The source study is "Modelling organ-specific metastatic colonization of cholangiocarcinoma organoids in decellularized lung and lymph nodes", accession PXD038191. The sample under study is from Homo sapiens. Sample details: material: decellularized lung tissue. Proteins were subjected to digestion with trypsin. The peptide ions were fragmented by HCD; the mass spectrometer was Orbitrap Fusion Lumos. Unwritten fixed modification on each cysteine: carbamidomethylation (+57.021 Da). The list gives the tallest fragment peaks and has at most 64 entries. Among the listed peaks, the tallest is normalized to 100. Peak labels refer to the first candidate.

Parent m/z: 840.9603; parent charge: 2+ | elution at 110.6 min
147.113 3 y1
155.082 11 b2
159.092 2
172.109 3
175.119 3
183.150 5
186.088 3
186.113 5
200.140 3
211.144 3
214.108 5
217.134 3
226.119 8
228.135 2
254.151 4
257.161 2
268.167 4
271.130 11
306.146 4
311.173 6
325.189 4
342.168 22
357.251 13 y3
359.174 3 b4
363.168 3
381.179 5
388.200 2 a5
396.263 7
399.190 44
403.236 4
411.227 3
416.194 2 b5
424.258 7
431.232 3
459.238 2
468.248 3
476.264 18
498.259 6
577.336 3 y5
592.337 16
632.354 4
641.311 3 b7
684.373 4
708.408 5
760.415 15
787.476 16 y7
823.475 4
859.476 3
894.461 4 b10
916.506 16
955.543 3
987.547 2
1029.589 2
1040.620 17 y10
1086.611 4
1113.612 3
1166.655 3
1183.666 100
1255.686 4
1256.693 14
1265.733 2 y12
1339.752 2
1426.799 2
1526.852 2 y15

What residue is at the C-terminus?
Lysine, symbol K.

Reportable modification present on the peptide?
Negative.

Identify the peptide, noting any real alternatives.
GPFGGPQPGVPLGYPIK
Est. probability: 99%